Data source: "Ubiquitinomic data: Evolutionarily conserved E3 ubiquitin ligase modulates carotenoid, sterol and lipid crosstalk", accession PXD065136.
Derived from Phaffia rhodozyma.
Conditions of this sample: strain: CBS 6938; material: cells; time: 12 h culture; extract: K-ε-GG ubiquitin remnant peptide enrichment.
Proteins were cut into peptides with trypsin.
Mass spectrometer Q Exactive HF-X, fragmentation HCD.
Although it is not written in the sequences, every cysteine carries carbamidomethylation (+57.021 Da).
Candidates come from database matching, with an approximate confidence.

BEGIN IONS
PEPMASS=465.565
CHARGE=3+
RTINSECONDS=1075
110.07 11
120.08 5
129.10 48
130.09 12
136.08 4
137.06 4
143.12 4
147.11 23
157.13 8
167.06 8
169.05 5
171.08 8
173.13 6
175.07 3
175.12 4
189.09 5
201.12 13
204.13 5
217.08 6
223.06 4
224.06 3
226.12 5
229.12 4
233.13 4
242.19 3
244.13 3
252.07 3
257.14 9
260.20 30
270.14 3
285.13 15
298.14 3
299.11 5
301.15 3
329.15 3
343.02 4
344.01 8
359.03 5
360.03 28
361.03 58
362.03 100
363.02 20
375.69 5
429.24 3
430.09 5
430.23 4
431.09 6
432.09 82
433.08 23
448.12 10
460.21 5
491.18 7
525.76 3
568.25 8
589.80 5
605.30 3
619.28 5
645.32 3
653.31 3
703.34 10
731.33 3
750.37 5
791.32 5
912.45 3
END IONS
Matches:
- TDKGDKPYDDIK 99%
PTMs: none
Intensity explained: 23%
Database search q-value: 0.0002
Taxon: Phaffia rhodozyma
Peaks accounted for: 129.10 y1-H2O | 260.20 y2 | 147.11 y1 | 130.09 y1-NH3 | 568.25 b10++ | 217.08 b2 | 589.80 y10++ | 750.37 y6 | 189.09 a2 | 375.69 y6++ | 136.08 imm. Y | 525.76 y9++ | 653.31 y5 | 645.32 b6 | 242.19 y2-H2O